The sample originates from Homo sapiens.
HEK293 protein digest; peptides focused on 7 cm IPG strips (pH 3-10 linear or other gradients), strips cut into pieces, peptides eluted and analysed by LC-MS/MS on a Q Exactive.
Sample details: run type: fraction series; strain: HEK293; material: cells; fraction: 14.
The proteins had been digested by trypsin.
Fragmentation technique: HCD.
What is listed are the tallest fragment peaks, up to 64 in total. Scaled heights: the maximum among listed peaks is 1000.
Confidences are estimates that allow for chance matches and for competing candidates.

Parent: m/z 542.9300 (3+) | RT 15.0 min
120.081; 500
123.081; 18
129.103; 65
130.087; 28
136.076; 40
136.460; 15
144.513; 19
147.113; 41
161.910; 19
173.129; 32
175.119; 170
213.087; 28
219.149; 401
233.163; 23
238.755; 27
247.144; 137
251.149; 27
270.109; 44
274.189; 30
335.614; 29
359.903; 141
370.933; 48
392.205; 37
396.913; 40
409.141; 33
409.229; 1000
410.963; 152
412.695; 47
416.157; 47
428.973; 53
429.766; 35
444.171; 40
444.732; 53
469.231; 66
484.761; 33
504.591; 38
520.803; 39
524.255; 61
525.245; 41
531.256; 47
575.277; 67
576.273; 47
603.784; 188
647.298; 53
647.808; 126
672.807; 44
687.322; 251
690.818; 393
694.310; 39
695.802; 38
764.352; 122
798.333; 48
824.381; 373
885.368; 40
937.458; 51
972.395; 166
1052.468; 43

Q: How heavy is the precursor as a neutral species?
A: M = (m/z − 1.00728) × 3 = 1625.768 Da.

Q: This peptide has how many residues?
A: It contains 14 residues.

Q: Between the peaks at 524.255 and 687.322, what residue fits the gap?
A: The residue matching the gap of 163.067 is tyrosine (Y), residue mass 163.063.

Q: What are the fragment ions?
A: 120.081 imm. F; 136.076 imm. Y; 175.119 y1; 213.087 internal PD; 219.149 a2; 247.144 b2; 251.149 internal IH; 270.109 internal GPD; 392.205 y3-NH3; 409.229 y3; 412.695 y6^2+; 416.157 internal HYD; 469.231 y7^2+; 524.255 y4; 575.277 b6; 603.784 y10^2+; 647.298 y11^2+; 687.322 y5; 690.818 y12^2+; 764.352 y13^2+; 824.381 y6; 937.458 y7

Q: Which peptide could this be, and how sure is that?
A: VFSSGPDIHYDPHR (very strong)